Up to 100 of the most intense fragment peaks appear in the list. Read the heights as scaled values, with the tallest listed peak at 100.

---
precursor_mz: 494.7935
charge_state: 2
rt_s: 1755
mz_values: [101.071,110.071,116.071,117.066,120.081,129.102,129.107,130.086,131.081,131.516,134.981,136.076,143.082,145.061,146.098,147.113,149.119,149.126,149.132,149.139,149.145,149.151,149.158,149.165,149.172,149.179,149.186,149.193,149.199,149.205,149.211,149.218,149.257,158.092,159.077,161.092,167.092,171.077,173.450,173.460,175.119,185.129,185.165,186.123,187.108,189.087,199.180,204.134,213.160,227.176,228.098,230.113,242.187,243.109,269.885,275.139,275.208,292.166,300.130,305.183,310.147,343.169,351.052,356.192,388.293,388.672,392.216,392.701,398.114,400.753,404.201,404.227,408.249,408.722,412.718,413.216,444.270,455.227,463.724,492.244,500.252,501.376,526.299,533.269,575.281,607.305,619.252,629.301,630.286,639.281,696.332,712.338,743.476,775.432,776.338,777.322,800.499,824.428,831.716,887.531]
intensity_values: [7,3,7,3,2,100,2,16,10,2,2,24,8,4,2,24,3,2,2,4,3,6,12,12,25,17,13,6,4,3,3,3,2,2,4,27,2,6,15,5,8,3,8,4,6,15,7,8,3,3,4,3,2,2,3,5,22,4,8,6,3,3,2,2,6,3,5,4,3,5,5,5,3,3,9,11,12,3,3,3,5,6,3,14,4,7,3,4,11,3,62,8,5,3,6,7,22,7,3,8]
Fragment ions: {"y1": 147.113, "y2": 275.208, "y3": 388.293, "y4": 501.376, "y6": 743.476, "y7": 800.499, "y7^2": 400.753, "y8": 887.531, "y8^2": 444.270, "b2": 189.087, "y1-H2O": 129.102, "y1-NH3": 130.086, "b2-H2O": 171.077, "b3-H2O": 228.098, "a2": 161.092, "int. GNQ": 300.130, "int. NQL": 356.192, "int. GNQL": 413.216, "immonium Q": 101.071}
Possible sequences:
* TSGNQLIKK: 99%
Modified residues: none
Monoisotopic mass: 987.5713 Da
Precursor mass error: +1.2 ppm
Intensity explained: 38%
Organism: Fusobacterium nucleatum
Neutral mass: 987.572 Da
Residues the ladder does not order: N4-Q5

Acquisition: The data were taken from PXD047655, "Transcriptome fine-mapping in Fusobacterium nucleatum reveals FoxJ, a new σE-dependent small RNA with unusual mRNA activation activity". Organism of origin: Fusobacterium nucleatum subsp. nucleatum ATCC 23726. Sample conditions: strain: ATCC 23726; material: cells; genome: NZ_CP028109.1. The proteins underwent trypsin digestion. Tandem mass spectra were obtained on Orbitrap Fusion by means of HCD fragmentation.